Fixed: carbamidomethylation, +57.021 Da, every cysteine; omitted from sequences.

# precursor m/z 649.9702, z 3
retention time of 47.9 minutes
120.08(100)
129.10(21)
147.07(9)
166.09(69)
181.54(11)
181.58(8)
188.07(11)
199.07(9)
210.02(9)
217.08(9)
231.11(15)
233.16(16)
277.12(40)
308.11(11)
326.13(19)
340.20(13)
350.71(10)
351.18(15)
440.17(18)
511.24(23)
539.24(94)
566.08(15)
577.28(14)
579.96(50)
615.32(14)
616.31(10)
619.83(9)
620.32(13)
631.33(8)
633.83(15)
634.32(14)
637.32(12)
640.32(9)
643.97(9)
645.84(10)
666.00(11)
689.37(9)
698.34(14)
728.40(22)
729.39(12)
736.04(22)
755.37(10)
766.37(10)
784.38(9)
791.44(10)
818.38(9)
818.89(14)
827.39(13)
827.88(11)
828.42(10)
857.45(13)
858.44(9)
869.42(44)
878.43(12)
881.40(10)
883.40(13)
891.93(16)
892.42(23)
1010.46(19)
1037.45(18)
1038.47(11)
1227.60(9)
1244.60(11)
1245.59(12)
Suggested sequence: GMHGGVPGGKQFIENGSEF
ID confidence: very high
Modifications: none; Mass error: -2.9 ppm; Backbone bonds with an ion: 10 of 18; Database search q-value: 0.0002; From protein: Extracellular glycoprotein lacritin (LACRT, Q9GZZ8); Location: 105-123; Precursor neutral mass: 1946.889 Da; Residues whose order the peaks leave open: G1-H3, P7-K10, Q11-F12, G16-S17
Identified fragments: 120.08 -> immonium F, 166.09 -> y1, 199.07 -> int(SE-H2O), 217.08 -> int(SE), 277.12 -> y2-H2O, 308.11 -> b3-H2O, 326.13 -> b3, 340.20 -> int(PGGK), 351.18 -> int(HGGV), 440.17 -> b5, 511.24 -> a6, 539.24 -> b6, 577.28 -> b12 2+, 633.83 -> b13 2+, 643.97 -> p-H2O 3+, 698.34 -> b14 2+, 755.37 -> b15 2+, 818.38 -> b17-H2O 2+, 818.89 -> b17-NH3 2+, 827.39 -> b17 2+, 878.43 -> b10, 883.40 -> b18-NH3 2+, 891.93 -> b18 2+

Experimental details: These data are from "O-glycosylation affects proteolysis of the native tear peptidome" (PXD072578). The sample analysed here came from Homo sapiens. Recorded for this sample: material: tear fluid; extract: endogenous peptides (10 kDa filtrate). The workflow contained no protease digestion step. For these measurements the instrument was Orbitrap Eclipse and fragmentation was done by HCD.